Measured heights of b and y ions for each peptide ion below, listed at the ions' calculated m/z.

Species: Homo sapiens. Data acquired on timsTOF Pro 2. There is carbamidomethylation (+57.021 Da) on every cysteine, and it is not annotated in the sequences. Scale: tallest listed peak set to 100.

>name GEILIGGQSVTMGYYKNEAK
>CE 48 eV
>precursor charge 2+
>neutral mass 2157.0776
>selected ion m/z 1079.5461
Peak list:
peak_mz = 300.155 intensity = 45 ann = b3;
peak_mz = 413.239 intensity = 100 ann = b4;
peak_mz = 461.235 intensity = 52 ann = y4;
peak_mz = 526.324 intensity = 17 ann = b5;
peak_mz = 589.330 intensity = 65 ann = y5;
peak_mz = 752.394 intensity = 83 ann = y6;
peak_mz = 768.425 intensity = 52 ann = b8;
peak_mz = 1055.573 intensity = 17 ann = b11;
peak_mz = 1204.567 intensity = 60 ann = y10;
peak_mz = 1406.698 intensity = 17 ann = b14;
peak_mz = 1518.726 intensity = 53 ann = y13;
peak_mz = 1575.747 intensity = 17 ann = y14;
peak_mz = 1632.769 intensity = 43 ann = y15

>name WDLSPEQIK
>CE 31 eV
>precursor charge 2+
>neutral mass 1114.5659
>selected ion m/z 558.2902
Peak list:
peak_mz = 260.197 intensity = 22 ann = y2;
peak_mz = 302.114 intensity = 54 ann = b2;
peak_mz = 388.255 intensity = 36 ann = y3;
peak_mz = 415.198 intensity = 6 ann = b3;
peak_mz = 517.298 intensity = 18 ann = y4;
peak_mz = 614.351 intensity = 100 ann = y5;
peak_mz = 701.383 intensity = 14 ann = y6;
peak_mz = 814.467 intensity = 14 ann = y7;
peak_mz = 929.494 intensity = 14 ann = y8

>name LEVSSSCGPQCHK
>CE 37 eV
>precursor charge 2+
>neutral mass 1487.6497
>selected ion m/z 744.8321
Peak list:
peak_mz = 243.134 intensity = 47 ann = b2;
peak_mz = 342.202 intensity = 100 ann = b3;
peak_mz = 429.234 intensity = 43 ann = b4;
peak_mz = 444.202 intensity = 53 ann = y3;
peak_mz = 669.314 intensity = 54 ann = y5;
peak_mz = 726.335 intensity = 62 ann = y6;
peak_mz = 886.366 intensity = 31 ann = y7;
peak_mz = 973.398 intensity = 50 ann = y8;
peak_mz = 1045.462 intensity = 10 ann = b10;
peak_mz = 1060.430 intensity = 38 ann = y9;
peak_mz = 1147.462 intensity = 81 ann = y10;
peak_mz = 1246.530 intensity = 33 ann = y11;
peak_mz = 1375.573 intensity = 18 ann = y12

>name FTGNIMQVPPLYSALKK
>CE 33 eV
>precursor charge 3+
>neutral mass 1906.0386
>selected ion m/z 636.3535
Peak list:
peak_mz = 459.329 intensity = 38 ann = y4;
peak_mz = 460.284 intensity = 91 ann = y8²⁺;
peak_mz = 508.811 intensity = 100 ann = y9²⁺;
peak_mz = 533.272 intensity = 54 ann = b5;
peak_mz = 546.361 intensity = 17 ann = y5;
peak_mz = 664.312 intensity = 74 ann = b6;
peak_mz = 709.424 intensity = 28 ann = y6;
peak_mz = 792.371 intensity = 13 ann = b7;
peak_mz = 822.508 intensity = 32 ann = y7;
peak_mz = 829.969 intensity = 73 ann = y15²⁺;
peak_mz = 919.561 intensity = 63 ann = y8;
peak_mz = 1016.614 intensity = 46 ann = y9;
peak_mz = 1085.545 intensity = 37 ann = b10;
peak_mz = 1115.682 intensity = 42 ann = y10;
peak_mz = 1243.741 intensity = 32 ann = y11;
peak_mz = 1374.781 intensity = 47 ann = y12

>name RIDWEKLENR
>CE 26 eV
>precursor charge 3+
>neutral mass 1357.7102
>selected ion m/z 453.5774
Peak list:
peak_mz = 266.148 intensity = 23 ann = y4²⁺;
peak_mz = 270.192 intensity = 28 ann = b2;
peak_mz = 289.162 intensity = 32 ann = y2;
peak_mz = 385.219 intensity = 53 ann = b3;
peak_mz = 418.204 intensity = 100 ann = y3;
peak_mz = 531.289 intensity = 86 ann = y4;
peak_mz = 571.299 intensity = 16 ann = b4;
peak_mz = 592.807 intensity = 21 ann = b9²⁺;
peak_mz = 659.383 intensity = 21 ann = y5;
peak_mz = 700.341 intensity = 25 ann = b5;
peak_mz = 788.426 intensity = 26 ann = y6;
peak_mz = 828.436 intensity = 9 ann = b6;
peak_mz = 941.520 intensity = 10 ann = b7

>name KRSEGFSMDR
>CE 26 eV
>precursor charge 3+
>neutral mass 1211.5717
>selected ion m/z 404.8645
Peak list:
peak_mz = 285.203 intensity = 19 ann = b2;
peak_mz = 290.146 intensity = 67 ann = y2;
peak_mz = 421.179 intensity = 78 ann = y7²⁺;
peak_mz = 421.186 intensity = 85 ann = y3;
peak_mz = 501.278 intensity = 39 ann = b4;
peak_mz = 508.218 intensity = 85 ann = y4;
peak_mz = 519.737 intensity = 10 ann = b9²⁺;
peak_mz = 542.746 intensity = 13 ann = y9²⁺;
peak_mz = 558.299 intensity = 22 ann = b5;
peak_mz = 655.287 intensity = 52 ann = y5;
peak_mz = 712.308 intensity = 83 ann = y6;
peak_mz = 792.400 intensity = 10 ann = b7;
peak_mz = 841.351 intensity = 100 ann = y7;
peak_mz = 928.383 intensity = 23 ann = y8

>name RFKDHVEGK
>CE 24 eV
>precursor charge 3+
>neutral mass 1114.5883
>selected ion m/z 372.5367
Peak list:
peak_mz = 304.177 intensity = 53 ann = b2;
peak_mz = 333.177 intensity = 26 ann = y3;
peak_mz = 342.682 intensity = 61 ann = b5²⁺;
peak_mz = 392.217 intensity = 100 ann = b6²⁺;
peak_mz = 432.245 intensity = 38 ann = y4;
peak_mz = 432.272 intensity = 28 ann = b3;
peak_mz = 547.299 intensity = 51 ann = b4;
peak_mz = 684.358 intensity = 14 ann = b5;
peak_mz = 812.426 intensity = 59 ann = y7